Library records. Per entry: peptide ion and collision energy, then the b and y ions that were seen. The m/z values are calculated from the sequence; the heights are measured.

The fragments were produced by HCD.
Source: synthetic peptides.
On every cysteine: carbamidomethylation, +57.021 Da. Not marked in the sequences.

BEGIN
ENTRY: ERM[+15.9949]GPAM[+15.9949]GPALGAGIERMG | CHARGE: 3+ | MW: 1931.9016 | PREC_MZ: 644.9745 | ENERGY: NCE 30
Peak m/z;I;Ion
363.181;69;y3
431.681;120;b8++
480.207;89;b9++
492.223;58;y4
515.726;215;b10++
572.268;69;b11++
600.779;62;b12++
605.308;83;y5
658.298;94;b6
662.329;289;y6
733.366;181;y7
790.388;999;y8
805.333;72;b7
862.355;157;b8
903.472;225;y9
974.509;61;y10
1030.444;55;b10
1071.562;57;y11
1128.583;67;y12
END

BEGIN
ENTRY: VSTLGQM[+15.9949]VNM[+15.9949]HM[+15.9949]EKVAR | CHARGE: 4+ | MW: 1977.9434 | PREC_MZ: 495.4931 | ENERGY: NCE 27
Peak m/z;I;Ion
175.119;39;y1
187.108;365;b2
246.156;21;y2
288.155;28;b3
345.224;18;y3
375.202;30;y6++
443.732;68;y7++
465.218;108;y11+++
473.319;30;y4
507.904;40;y12+++
517.250;40;y8++
526.911;999;y13+++
564.606;845;y14+++
574.271;344;y9++
598.288;539;y15+++
623.805;293;y10++
627.299;467;y16+++
697.323;405;y11++
761.352;93;y12++
789.863;902;y13++
846.405;206;y14++
END

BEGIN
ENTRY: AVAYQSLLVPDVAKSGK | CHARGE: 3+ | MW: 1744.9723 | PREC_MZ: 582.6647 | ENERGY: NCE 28
Peak m/z;I;Ion
147.113;9;y1
171.113;346;b2
204.134;9;y2
242.150;169;b3
291.166;37;y3
295.187;4;y6++
401.227;483;y8++
405.213;27;b4
419.261;32;y4
450.761;58;y9++
490.298;49;y5
507.303;26;y10++
533.272;15;b5
563.845;27;y11++
589.367;78;y6
607.361;122;y12++
620.304;22;b6
671.390;144;y13++
704.394;65;y7
733.388;63;b7
752.922;162;y14++
788.441;461;y15++
801.446;999;y8
837.975;11;y16++
846.472;61;b8
900.515;225;y9
945.540;5;b9
1013.599;194;y10
1126.683;43;y11
1213.715;83;y12
1341.774;4;y13
END

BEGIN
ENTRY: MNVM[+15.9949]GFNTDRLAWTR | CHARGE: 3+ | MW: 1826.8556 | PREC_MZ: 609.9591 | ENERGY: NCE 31
Peak m/z;I;Ion
175.119;109;y1
246.091;416;b2
267.145;13;y4++
276.167;23;y2
345.159;100;b3
401.738;142;y6++
459.251;15;y7++
462.246;26;y3
492.194;15;b4
509.775;32;y8++
533.283;32;y4
566.797;81;y9++
640.331;115;y10++
646.367;24;y5
668.841;999;y11++
742.359;576;y12++
791.893;351;y13++
848.915;207;y14++
END

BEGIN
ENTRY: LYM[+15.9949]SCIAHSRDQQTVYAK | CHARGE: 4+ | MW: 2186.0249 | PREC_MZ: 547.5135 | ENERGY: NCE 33
Peak m/z;I;Ion
147.113;636;y1
218.150;290;y2
277.155;168;b2
381.213;308;y3
468.572;72;y12+++
480.282;76;y4
554.791;76;y9++
559.611;119;y14+++
581.329;63;y5
588.621;402;y15+++
598.307;279;y10++
637.633;892;y16+++
666.836;707;y11++
691.988;388;y17+++
702.355;942;y12++
758.897;368;y13++
838.912;367;y14++
854.383;78;b14++
882.428;999;y15++
903.917;61;b15++
END

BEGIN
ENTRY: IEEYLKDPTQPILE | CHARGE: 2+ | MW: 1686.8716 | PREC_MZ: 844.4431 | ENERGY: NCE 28
Peak m/z;I;Ion
148.060;96;y1
243.134;483;b2
261.145;567;y2
372.177;285;b3
374.229;16;y3
471.281;999;y4
535.240;243;b4
545.277;27;b9++
599.340;39;y5
609.306;190;b10++
648.324;166;b5
657.832;332;b11++
700.388;102;y6
714.374;99;b12++
770.917;49;b13++
776.419;58;b6
797.440;81;y7
891.446;294;b7
912.467;59;y8
988.499;23;b8
1040.562;219;y9
1089.546;126;b9
1153.646;115;y10
1217.605;972;b10
1314.658;14;b11
1316.710;77;y11
1427.742;174;b12
1445.752;76;y12
END

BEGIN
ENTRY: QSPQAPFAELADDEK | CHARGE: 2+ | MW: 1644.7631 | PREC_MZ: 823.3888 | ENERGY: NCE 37
Peak m/z;I;Ion
147.113;206;y1
216.098;204;b2
276.155;406;y2
313.151;479;b3
391.182;319;y3
441.209;42;b4
506.209;368;y4
512.246;27;b5
567.769;92;y10++
577.246;613;y5
603.288;17;y11++
690.330;489;y6
715.844;27;y13++
819.373;246;y7
890.410;330;y8
1037.479;182;y9
1134.531;999;y10
1205.568;307;y11
1333.627;27;y12
1430.680;89;y13
1517.712;6;y14
END